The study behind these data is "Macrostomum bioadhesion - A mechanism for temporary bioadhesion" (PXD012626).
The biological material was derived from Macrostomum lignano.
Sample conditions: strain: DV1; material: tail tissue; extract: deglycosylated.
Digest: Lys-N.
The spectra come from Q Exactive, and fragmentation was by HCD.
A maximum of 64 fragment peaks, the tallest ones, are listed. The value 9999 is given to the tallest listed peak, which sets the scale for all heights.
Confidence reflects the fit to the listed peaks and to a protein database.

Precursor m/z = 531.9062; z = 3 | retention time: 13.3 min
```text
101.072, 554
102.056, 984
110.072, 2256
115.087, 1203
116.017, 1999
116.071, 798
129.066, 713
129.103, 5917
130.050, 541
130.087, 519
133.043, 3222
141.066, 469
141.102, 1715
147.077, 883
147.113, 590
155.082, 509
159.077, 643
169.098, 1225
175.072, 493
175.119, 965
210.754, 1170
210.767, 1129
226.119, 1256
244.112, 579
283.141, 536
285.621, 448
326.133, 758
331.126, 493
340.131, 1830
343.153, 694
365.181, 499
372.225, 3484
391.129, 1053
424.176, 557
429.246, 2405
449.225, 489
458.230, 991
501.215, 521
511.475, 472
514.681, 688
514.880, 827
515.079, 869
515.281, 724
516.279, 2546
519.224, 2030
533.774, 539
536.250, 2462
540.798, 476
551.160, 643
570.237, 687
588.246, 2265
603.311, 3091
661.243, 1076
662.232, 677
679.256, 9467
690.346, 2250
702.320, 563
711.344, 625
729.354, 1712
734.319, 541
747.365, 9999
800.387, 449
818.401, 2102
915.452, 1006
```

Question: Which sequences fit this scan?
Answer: KC(cam)TEC(cam)PAGSSSGPGAK, confident, 99%

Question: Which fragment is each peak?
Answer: 101.072: int AG-CO | 102.056: immonium E | 129.066: int AG | 129.103: y1-H2O | 130.087: y1-NH3 | 133.043: immonium C(cam) | 141.102: int PA-CO | 147.077: int SS-CO | 147.113: y1 | 155.082: int GP | 169.098: int PA | 175.072: int SS | 226.119: int PAG | 283.141: int GPGA | 331.126: b5-H2O++ | 340.131: b5++ | 365.181: y9-H2O++ | 372.225: y4 | 391.129: int C(cam)TE | 424.176: b7++ | 429.246: y5 | 449.225: y11-H2O++ | 458.230: y11++ | 501.215: b4-H2O | 516.279: y6 | 519.224: b4 | 551.160: int C(cam)TEC(cam) | 603.311: y7 | 661.243: b5-H2O | 662.232: b5-NH3 | 679.256: b5 | 690.346: y8 | 729.354: y9-H2O | 747.365: y9 | 800.387: y10-H2O | 818.401: y10 | 915.452: y11

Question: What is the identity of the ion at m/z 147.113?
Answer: The annotation at m/z 147.113 is y1, which stands for the last residue (K), charge 1+.